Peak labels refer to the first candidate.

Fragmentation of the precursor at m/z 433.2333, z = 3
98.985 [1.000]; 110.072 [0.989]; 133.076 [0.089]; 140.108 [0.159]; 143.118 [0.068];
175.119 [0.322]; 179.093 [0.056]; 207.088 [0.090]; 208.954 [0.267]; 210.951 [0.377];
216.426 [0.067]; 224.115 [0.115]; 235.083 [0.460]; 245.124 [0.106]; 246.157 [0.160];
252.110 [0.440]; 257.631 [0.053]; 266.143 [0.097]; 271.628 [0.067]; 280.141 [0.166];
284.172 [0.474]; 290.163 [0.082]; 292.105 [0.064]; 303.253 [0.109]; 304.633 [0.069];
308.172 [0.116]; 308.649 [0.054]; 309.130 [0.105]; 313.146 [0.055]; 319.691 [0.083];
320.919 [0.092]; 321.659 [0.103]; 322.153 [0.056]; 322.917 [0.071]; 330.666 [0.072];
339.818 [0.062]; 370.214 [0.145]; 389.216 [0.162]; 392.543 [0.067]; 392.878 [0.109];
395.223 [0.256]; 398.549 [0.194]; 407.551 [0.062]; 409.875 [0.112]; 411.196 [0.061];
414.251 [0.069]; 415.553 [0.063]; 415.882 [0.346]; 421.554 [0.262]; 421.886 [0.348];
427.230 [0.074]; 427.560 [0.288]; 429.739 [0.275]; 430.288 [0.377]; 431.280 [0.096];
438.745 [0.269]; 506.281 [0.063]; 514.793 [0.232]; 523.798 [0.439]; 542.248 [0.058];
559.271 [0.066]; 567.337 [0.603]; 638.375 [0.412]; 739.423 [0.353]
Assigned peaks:
- y1 +R, 175.119
- y2 +A, 246.157
- y4 +HK[Propionyl], 567.337
- y4^2, 284.172
- y5 +A, 638.375
- y5^2, 319.691
- y6 +T, 739.423
- y6^2, 370.214
- y7^2 +H, 438.745
- y9^2 +GI, 523.798
- y10^3 +H, 395.223
- b2 +NH, 252.110
- b3 +G, 309.130
- b5 +IH, 559.271
- b5^2, 280.141
- b6^2 +T, 330.666
- y7-H2O^2, 429.739
- y9-H2O^2, 514.793
- b2-NH3, 235.083
- b3-NH3, 292.105
- b5-NH3, 542.248
- b5-NH3^2, 271.628
- b6-H2O^2, 321.659
- b6-NH3^2, 322.153
- a2, 224.115
- prec-H2O^3, 427.230
- prec-NH3^3, 427.560
- int HGI, 308.172
- imm H, 110.072
Sequence: NHGIHTAHK[Propionyl]AR - 0.90
Modifications: propionylation on K9 | Elemental formula: C55H88N22O15 | Calculated monoisotopic mass: 1296.6800 Da | Precursor mass error: -1.4 ppm | Bonds covered: 9 of 10 | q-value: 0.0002 | Order not shown by the fragments: H8-K9

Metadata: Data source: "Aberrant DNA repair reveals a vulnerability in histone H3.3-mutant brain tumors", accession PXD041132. The sample was prepared from Homo sapiens. The sample: strain: U2OS; material: cells (histone gel bands from total extract). The protein sample was treated with trypsin for digestion. The mass spectrometer used was Q Exactive HF, with HCD as the fragmentation method.